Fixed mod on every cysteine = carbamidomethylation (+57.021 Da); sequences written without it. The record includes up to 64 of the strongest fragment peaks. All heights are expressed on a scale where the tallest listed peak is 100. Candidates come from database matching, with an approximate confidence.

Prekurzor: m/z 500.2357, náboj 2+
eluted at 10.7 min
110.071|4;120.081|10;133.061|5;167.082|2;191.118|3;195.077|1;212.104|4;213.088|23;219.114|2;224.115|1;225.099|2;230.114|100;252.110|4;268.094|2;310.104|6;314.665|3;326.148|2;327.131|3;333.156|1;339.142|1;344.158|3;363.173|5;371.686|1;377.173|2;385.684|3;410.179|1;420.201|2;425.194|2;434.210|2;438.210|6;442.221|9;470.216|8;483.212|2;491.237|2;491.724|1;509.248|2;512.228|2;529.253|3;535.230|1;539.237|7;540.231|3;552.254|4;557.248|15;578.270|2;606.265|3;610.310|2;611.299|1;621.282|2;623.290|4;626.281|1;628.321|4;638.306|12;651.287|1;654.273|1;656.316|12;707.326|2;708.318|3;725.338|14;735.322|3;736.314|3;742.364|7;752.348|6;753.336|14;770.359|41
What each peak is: y1 133.061, y2 230.114, y3 344.158, b2 219.114, b3 333.156, b4 470.216, b5 557.248, b6 656.316, b7 770.359, b7^2 385.684, b8^2 434.210, y2-H2O 212.104, y2-NH3 213.088, y3-H2O 326.148, y3-NH3 327.131, b5-H2O 539.237, b6-H2O 638.306, b7-H2O 752.348, b7-NH3 753.336, b7-NH3^2 377.173, a2 191.118, a4 442.221, a5 529.253, a6 628.321, a7 742.364, precursor-NH3^2 491.724, internal NH-CO 224.115, internal HS 225.099, internal NH 252.110, internal NHS 339.142, internal ANHS 410.179, internal NHSV 438.210, imm. H 110.071, imm. F 120.081
Sequences that fit:
#1 FANHSVNPN | 0.99
Mods: none
Elemental formula: C43H62N14O14
Calculated monoisotopic mass: 998.4570 Da
Residues the ladder does not order: F1-A2

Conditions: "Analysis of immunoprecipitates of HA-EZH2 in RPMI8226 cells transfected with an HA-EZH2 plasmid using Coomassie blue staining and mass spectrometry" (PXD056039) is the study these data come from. The biological material was derived from Homo sapiens. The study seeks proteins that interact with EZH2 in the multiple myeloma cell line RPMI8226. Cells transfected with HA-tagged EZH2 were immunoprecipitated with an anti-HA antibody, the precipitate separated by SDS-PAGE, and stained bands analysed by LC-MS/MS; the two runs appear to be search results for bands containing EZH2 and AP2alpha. Sample conditions: strain: RPMI8226; material: myeloma cell line immunoprecipitate; genotype: transfected with HA-EZH2 plasmid; treatment: anti-HA immunoprecipitation (bait HA-EZH2); extract: anti-HA immunoprecipitate, SDS-PAGE gel band, trypsin digest. The proteins were cleaved with trypsin. Tandem mass spectra were obtained on LTQ Orbitrap by means of HCD fragmentation.